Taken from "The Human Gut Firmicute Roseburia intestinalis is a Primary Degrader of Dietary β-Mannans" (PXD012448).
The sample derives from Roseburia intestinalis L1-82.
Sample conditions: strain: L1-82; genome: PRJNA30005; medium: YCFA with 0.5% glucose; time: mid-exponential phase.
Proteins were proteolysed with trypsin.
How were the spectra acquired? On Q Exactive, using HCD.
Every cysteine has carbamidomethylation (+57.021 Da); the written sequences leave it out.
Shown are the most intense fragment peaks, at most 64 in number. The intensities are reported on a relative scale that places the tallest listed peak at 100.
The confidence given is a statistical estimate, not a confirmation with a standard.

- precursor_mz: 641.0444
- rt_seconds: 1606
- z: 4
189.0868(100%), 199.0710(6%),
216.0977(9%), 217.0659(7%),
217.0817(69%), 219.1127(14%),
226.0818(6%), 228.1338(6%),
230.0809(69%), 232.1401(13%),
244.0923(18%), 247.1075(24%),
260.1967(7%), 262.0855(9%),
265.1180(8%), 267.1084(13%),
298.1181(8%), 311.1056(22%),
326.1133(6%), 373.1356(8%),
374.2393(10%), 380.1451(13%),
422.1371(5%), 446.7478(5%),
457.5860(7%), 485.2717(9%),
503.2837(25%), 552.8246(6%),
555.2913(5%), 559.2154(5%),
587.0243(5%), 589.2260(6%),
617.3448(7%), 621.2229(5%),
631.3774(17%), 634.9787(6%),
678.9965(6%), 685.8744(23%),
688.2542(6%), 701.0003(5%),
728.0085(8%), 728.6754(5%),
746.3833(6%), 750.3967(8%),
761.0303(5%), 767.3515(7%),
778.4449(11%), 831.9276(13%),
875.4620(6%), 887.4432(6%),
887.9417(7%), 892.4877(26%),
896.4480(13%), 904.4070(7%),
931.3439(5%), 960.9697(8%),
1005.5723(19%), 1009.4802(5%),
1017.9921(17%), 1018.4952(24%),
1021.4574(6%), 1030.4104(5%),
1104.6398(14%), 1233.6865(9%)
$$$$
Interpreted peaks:
- y2, 260.1967
- y3, 374.2393
- y4, 503.2837
- y5, 631.3774
- y6, 778.4449
- y7, 892.4877
- y7^2, 446.7478
- y8, 1005.5723
- y9, 1104.6398
- y9^2, 552.8246
- y10, 1233.6865
- y10^2, 617.3448
- y11^2, 685.8744
- y11^3, 457.5860
- y12^2, 750.3967
- y13^2, 831.9276
- y14^2, 896.4480
- y15^2, 960.9697
- y16^2, 1017.9921
- y16^3, 678.9965
- y17^3, 728.0085
- y18^4, 587.0243
- b2, 217.0817
- b3, 380.1451
- y4-18, 485.2717
- y7-17, 875.4620
- y14-18^2, 887.4432
- y14-17^2, 887.9417
- y16-17^2, 1009.4802
- b2-18, 199.0710
- a2, 189.0868
- int(NE-28), 216.0977
- int(NE-18), 226.0818
- int(IN), 228.1338
- int(NE), 244.0923
- int(M(+15.99)N), 262.0855
- int(EH), 267.1084
- int(YM(+15.99)), 311.1056
- int(NEE), 373.1356
- int(EYEH), 559.2154
- y16^2 iso1, 1018.4952
Best match: SEYM(+15.99)NEEYEHEVINFKENIK
Match confidence: very strong, 99%
Close rivals: -
Calculated mass: 2560.1428 Da; Neutral mass: 2560.148 Da; Residues whose order the peaks leave open: S1-E2, I19-K20